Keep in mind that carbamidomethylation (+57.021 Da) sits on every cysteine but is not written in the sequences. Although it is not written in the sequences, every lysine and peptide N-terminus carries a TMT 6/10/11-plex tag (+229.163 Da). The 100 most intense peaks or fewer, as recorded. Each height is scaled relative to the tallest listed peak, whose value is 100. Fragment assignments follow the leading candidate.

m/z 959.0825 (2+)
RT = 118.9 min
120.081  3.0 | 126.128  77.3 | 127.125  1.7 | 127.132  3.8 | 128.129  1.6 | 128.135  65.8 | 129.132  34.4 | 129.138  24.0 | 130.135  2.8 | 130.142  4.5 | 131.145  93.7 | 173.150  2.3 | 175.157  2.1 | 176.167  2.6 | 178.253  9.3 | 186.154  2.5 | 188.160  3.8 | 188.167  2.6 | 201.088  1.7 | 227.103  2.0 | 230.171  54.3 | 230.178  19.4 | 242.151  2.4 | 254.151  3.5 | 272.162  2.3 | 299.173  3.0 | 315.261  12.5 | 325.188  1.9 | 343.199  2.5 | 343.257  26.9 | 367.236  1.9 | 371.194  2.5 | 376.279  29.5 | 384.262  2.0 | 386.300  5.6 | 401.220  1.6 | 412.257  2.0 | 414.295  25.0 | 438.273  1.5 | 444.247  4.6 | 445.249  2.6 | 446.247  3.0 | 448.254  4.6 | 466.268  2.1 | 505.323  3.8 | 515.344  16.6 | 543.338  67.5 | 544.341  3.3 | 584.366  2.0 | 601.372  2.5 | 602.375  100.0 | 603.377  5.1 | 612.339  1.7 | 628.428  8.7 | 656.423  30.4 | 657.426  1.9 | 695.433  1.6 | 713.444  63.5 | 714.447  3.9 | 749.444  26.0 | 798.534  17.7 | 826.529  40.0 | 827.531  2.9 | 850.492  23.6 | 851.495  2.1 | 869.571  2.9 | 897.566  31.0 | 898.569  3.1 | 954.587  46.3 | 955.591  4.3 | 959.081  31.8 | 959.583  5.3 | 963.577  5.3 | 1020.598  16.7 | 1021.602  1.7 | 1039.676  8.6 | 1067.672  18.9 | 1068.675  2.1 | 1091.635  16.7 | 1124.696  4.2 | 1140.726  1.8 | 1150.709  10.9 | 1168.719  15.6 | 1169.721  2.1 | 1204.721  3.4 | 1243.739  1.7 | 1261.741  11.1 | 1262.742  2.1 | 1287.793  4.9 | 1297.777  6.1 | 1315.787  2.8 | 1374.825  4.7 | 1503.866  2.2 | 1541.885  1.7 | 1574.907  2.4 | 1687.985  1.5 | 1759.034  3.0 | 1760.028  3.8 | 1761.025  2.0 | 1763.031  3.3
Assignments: y1 (376.279), y2 (505.323), y3 (602.375), y4 (749.444), y5 (850.492), y6 (963.577), y7 (1020.598), y8 (1091.635), y9 (1204.721), y10 (1261.741), y11 (1374.825), y12 (1503.866), y13 (1574.907), b1 (343.257), b2 (414.295), b3 (543.338), b4 (656.423), b5 (713.444), b6 (826.529), b7 (897.566), b8 (954.587), b9 (1067.672), b10 (1168.719), b11 (1315.787), b13 (1541.885), y3-H2O (584.366), y10-H2O (1243.739), b5-H2O (695.433), b10-H2O (1150.709), b11-H2O (1297.777), a1 (315.261), a2 (386.300), a3 (515.344), a4 (628.428), a6 (798.534), a7 (869.571), a9 (1039.676), a10 (1140.726), a11 (1287.793), prec²⁺ (959.081), int(AE) (201.088), int(PE) (227.103), int(GLA) (242.151), int(GIT-H2O) (254.151), int(GIT) (272.162), int(GLAG) (299.173), int(AGIT) (343.199), int(AELG) (371.194), imm. F (120.081), intact tag (230.171), tag reporter (126.128), tag reporter (127.125), tag reporter (127.132), tag reporter (128.129), tag reporter (128.135), tag reporter (129.132), tag reporter (129.138), tag reporter (130.135), tag reporter (130.142), tag reporter (131.145), b3+i (544.341), y3+i (603.377), b4+i (657.426), b5+i (714.447), b6+i (827.531), y5+i (851.495), b7+i (898.569), b8+i (955.591), prec²⁺+i (959.583), y7+i (1021.602), b9+i (1068.675), b10+i (1169.721), y10+i (1262.742)
Call: LAELGLAGITFPEK [confident, 99%]
Mods: only the fixed ones; Elemental formula: C84[13C]8H151N17[15N]2O24; Theoretical neutral mass: 1916.1388 Da; Precursor error: +6.0 ppm; Intensity explained: 93%; Backbone bonds with an ion: 13 of 13; Protein match: Acyl-CoA dehydrogenase domain protein (Dhaf_2863, B8FXG7); Species: Desulfitobacterium hafniense; Order not fixed by the main ion series: none

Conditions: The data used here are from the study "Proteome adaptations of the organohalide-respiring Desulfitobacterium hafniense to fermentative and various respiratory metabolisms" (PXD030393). Sample: Desulfitobacterium hafniense DCB-2. Experimental condition: strain: DCB-2; material: cells; extract: OFF-Gel peptide fraction; fraction: 02. The proteins had been digested by trypsin. Mass spectrometer Orbitrap Fusion Lumos, fragmentation HCD.